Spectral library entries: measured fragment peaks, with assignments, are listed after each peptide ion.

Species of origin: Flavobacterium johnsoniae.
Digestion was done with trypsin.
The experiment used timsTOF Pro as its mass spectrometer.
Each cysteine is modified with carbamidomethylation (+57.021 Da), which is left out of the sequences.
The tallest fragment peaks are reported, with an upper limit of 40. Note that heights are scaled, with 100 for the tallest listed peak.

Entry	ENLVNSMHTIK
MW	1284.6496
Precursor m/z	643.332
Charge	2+
m/z|intensidad|asignación
244.091|91|b2
311.169|36|
339.165|29|b3-H2O
342.894|27|
357.173|41|b3
361.242|18|y3
366.125|48|
393.212|22|
438.235|40|b4-H2O
471.227|31|
498.303|50|y4
518.273|53|
520.789|29|
571.231|27|
571.253|34|
626.827|48|
629.335|37|y5
634.825|24|precursor-NH3²⁺
666.302|31|
670.298|21|
685.328|42|
716.352|27|
716.375|100|y6
766.384|60|
813.385|36|y7-NH3
830.418|90|y7
852.466|25|
864.454|28|
929.453|27|
931.487|14|
940.478|20|
1026.483|32|b9
1043.590|11|
END
Reliability: very high

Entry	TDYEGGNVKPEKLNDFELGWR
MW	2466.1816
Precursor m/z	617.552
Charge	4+
m/z|intensidad|asignación
274.106|14|
303.201|15|
361.242|18|
405.202|12|
418.221|12|y3
419.229|12|
454.264|21|int(VKPE)
468.721|20|
531.303|55|y4
534.322|14|
534.754|14|
537.361|12|
548.292|12|
552.282|18|
574.608|14|
582.802|17|
605.329|14|
632.318|14|
635.344|17|
639.341|18|y10²⁺
660.348|65|y5
696.705|16|
697.360|17|
716.390|13|
751.036|12|y19³⁺
751.375|53|
752.707|21|
777.701|18|
785.054|13|
816.428|37|y13²⁺
839.422|37|
1036.485|37|y8
1149.568|16|y9
1153.585|19|
1233.684|61|
1503.761|28|y12
1959.005|77|y17
2070.039|100|y18-H2O
2088.044|71|y18
2254.123|48|
END
Reliability: very high